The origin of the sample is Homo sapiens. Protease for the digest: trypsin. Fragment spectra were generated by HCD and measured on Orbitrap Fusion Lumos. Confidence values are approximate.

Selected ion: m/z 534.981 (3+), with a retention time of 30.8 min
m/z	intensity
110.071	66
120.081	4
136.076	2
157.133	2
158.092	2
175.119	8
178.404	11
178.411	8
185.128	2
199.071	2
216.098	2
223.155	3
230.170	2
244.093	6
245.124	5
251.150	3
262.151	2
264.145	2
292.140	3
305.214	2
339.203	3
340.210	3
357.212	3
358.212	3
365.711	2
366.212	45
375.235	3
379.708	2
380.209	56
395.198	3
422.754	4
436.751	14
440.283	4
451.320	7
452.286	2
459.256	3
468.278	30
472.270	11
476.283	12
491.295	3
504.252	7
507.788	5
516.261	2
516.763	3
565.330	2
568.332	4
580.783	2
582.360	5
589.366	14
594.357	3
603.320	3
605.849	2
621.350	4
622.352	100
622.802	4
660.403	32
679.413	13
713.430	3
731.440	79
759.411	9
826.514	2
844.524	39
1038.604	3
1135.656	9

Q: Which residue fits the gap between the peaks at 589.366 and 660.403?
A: For a gap of 71.037, the match is alanine (A), with residue mass 71.037.

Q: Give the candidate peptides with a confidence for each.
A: [TMTpro]-YPGHLAAITLSR, probability 99%

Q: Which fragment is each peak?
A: y1 = 175.119, y2 = 262.151, y3 = 375.235, y4 = 476.283, y5 = 589.366, y6 = 660.403, y7 = 731.440, y8 = 844.524, y9 2+ = 491.295, y10 = 1038.604, y11 = 1135.656, y11 2+ = 568.332, b1 = 468.278, b2 = 565.330, b3 = 622.352, b4 = 759.411, b4 2+ = 380.209, b5 2+ = 436.751, b6 2+ = 472.270, b7 2+ = 507.788, y1-NH3 = 158.092, y2-NH3 = 245.124, y3-NH3 = 358.212, y4-NH3 = 459.256, y7-H2O = 713.430, y8-H2O = 826.514, b9-H2O 2+ = 605.849, a1 = 440.283, a3 = 594.357, LA-CO internal = 157.133, LA internal = 185.128, HL-CO internal = 223.155, HL internal = 251.150, PGH internal = 292.140, AAIT internal = 357.212, immonium H = 110.071, immonium Y = 136.076, tag ion = 305.214

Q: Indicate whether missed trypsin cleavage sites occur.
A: It has none.

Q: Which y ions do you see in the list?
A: y1, y2, y3, y4, y5, y6, y7, y8, y9, y10 and y11.